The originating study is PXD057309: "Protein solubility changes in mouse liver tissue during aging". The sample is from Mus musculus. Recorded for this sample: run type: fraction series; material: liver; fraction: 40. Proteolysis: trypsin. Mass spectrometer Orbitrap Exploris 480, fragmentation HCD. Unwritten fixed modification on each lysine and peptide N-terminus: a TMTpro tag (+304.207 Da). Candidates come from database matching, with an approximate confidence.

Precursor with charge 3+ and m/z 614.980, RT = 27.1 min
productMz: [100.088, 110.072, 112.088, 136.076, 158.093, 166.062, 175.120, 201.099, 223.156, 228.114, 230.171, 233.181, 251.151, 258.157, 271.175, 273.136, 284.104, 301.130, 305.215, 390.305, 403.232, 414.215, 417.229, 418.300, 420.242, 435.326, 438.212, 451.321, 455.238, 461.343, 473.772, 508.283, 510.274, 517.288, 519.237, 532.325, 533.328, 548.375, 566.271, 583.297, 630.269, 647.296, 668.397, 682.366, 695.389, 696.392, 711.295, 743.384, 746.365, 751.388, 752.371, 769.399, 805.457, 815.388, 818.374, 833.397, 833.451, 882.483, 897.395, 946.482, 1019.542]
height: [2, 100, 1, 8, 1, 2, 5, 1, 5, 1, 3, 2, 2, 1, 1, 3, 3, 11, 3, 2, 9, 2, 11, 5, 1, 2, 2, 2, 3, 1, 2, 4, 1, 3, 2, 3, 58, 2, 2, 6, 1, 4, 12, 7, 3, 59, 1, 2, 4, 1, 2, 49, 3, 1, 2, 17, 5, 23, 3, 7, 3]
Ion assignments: 110.072: imm H, 112.088: imm R-17, 136.076: imm Y, 158.093: y1-17, 175.120: y1, 223.156: internal-HI-28, 251.151: internal-HI, 258.157: y2-64, 273.136: internal-YH-28, 301.130: internal-YH, 305.215: intact tag, 390.305: a1, 414.215: internal-YHI, 417.229: b4(2+), 418.300: b1, 473.772: b5(2+), 508.283: b6-18(2+), 517.288: b6(2+), 519.237: y4-64, 533.328: b2, 647.296: y10-17(2+), 668.397: a3, 696.392: b3, 711.295: y5, 746.365: y6-64, 805.457: a4, 833.397: y7-64, 833.451: b4, 897.395: y7, 946.482: y8-64
Proposed peptides:
* LDYHISVQNM[Oxidation]M[Oxidation]R: 0.99
PTMs: oxidation on M10 and oxidation on M11 | Formula: C72[13C]7H128N20[15N]2O24S2 | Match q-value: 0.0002 | Organism: Mus musculus | Precursor neutral mass: 1841.918 Da